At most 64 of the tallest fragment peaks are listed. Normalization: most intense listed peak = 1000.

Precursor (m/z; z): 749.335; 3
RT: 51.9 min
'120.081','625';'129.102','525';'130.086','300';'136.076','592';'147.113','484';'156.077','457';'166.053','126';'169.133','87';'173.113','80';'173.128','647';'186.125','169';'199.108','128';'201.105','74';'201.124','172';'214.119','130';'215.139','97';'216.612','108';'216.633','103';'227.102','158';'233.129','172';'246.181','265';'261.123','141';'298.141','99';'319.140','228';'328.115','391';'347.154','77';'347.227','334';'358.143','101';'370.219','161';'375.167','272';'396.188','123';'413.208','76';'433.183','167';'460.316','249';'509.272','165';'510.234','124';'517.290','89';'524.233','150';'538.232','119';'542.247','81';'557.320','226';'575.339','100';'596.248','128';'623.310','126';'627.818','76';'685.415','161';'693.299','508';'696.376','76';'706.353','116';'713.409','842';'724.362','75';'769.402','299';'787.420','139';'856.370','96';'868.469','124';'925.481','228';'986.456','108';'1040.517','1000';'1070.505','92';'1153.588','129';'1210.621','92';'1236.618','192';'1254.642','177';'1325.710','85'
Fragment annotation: 156.077 is y1 +H | 319.140 is y2 +Y | 433.183 is y3 +N | 596.248 is y4 +Y | 693.299 is y5 +P | 347.154 is y5^2+ | 856.370 is y6 +Y | 201.124 is b2 +SL | 173.128 is a2 | 375.167 is int PYN | 396.188 is int PPSN | 509.272 is int PPSNL | 538.232 is int YPYN | 120.081 is imm F | 136.076 is imm Y
Possible identities: {"SLPPSNLNTFDGM(+15.99)YPYNYH": "90%"}
Molecular formula: C102H140N24O32S; Theoretical neutral mass: 2244.9786 Da; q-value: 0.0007; Observed mass: 2244.983 Da; Order taken from the database: S1-L2, P3-M13

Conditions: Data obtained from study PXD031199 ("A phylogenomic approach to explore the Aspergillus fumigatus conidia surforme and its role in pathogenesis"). Conditions of this sample: material: conidial surface peptides (trypsin shaving); medium: potato dextrose agar. Digest: trypsin. These spectra were measured on Q Exactive HF.